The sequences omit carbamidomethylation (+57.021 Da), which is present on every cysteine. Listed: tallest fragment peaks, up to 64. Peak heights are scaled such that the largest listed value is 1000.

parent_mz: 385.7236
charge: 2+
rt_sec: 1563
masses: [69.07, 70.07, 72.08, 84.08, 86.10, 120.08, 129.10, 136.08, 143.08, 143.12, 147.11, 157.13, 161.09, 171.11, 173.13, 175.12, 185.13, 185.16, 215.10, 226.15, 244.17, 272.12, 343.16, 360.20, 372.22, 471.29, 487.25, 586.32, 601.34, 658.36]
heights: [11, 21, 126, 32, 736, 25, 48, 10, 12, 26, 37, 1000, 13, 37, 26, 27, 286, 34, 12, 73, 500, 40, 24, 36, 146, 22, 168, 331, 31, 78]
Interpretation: AIVDGAPK
Confidence: 75%
Also possible: ALVDGAPK - 20%
I/L variants: identical fragment masses.
Observed mass: 769.433 Da
Fragment assignments (best match):
157.13 a2
86.10 imm L/I
244.17 y2
586.32 y6
185.13 b2
487.25 y5
372.22 y4
72.08 imm V
226.15 y2-H2O
129.10 y1-H2O
272.12 internal VDG
147.11 y1
84.08 imm K-NH3
343.16 internal VDGA
70.07 imm P
215.10 internal VD

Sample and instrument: The protein sample was treated with trypsin for digestion.